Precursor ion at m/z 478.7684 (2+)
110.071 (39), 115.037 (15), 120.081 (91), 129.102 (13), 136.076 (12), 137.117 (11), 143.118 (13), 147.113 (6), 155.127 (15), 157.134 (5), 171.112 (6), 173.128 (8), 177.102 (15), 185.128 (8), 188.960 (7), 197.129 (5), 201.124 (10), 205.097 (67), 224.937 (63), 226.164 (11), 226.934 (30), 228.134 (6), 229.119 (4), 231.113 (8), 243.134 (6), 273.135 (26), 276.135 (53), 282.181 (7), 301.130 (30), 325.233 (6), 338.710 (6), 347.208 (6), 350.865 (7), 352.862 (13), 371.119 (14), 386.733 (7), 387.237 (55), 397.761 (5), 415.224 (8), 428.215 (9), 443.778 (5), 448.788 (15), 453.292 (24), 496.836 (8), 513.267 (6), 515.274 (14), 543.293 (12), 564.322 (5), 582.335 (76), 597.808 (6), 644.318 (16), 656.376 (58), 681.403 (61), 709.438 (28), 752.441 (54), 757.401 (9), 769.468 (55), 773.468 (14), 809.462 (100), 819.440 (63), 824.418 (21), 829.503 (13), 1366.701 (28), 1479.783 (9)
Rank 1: FGAVEGAVAK[+8.0142]
ID confidence: 0.99
Other possibilities: n/a
Modifications: a heavy SILAC label on K10
Elemental formula: C37[13C]6H69N9[15N]2O13
Monoisotopic mass: 955.5218 Da
Bond coverage: 8 of 9
Source protein: Prostaglandin E synthase 2 (PTGES2, Q9H7Z7)
Residues: 270-279
Species: Homo sapiens
Residues whose order the peaks leave open: G6-A7
Ions assigned: Imm-F = 120.081, y1-H2O = 137.117, int. AV-CO = 143.118, y1 = 155.127, int. AV = 171.112, a2 = 177.102, int. VE-CO = 201.124, b2 = 205.097, y2 = 226.164, int. GAV = 228.134, int. VE = 229.119, b3 = 276.135, y3 = 325.233, y5 = 453.292, y6-H2O = 564.322, y6 = 582.335, y7 = 681.403, y8 = 752.441, y9 = 809.462

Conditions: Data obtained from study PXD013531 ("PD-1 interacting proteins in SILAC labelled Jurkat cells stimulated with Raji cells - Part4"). The analysed material came from Homo sapiens. The sample: strain: Jurkat T cells with heavy-labelled Raji B cells; material: PD-1-OST affinity-purified complexes from cell lysate; extract: Strep-Tactin affinity purification. For digestion, trypsin was used. For these measurements the instrument was Orbitrap Fusion Lumos. The software merged each recognised isotope cluster into one peak at charge 1.